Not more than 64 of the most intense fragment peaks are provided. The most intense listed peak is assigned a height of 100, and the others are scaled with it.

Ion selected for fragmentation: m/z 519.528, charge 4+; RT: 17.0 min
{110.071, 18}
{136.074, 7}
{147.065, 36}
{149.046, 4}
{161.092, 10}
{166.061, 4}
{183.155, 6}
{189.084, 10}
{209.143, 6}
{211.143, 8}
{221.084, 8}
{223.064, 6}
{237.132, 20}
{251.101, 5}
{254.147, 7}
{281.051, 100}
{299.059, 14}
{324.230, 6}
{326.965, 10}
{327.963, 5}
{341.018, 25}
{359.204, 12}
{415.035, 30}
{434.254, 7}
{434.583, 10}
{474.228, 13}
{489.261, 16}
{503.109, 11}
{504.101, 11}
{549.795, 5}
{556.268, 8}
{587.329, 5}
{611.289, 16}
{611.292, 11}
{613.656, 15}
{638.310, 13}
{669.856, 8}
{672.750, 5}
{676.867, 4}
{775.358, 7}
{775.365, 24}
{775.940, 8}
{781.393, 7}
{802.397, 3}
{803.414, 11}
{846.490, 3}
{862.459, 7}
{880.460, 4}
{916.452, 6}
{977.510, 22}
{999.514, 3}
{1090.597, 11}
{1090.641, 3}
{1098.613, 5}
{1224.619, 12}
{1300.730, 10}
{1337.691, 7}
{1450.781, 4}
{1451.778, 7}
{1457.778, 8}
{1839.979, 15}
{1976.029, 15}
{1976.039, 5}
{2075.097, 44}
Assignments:
* 110.07 = imm H
* 209.14 = a2
* 237.13 = b2
* 254.15 = internal PVG
* 359.20 = y3
* 434.25 = y12+++
* 474.23 = y4
* 489.26 = y9++
* 549.80 = b9++
* 611.29 = y5
* 613.66 = y16+++
* 638.31 = b5
* 775.37 = b6
* 775.94 = y14++
* 781.39 = y7
* 862.46 = y8-H2O
* 880.46 = y8
* 977.51 = y9
* 1090.60 = y10
* 1300.73 = y12
* 1976.03 = y17
* 2075.10 = precursor
ID: VHC[Carbamidomethyl]QLHPLLPVGLHDSPR (99%)
Theoretical neutral mass: 2074.0894 Da; Backbone bonds with an ion: 12 of 17; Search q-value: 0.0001; Neutral mass: 2074.083 Da

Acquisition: The sample: organism: Schwanniomyces etchellsii; strain: CECT 11406; material: yeast cells. The protease used was trypsin. The instrument was TripleTOF 6600+.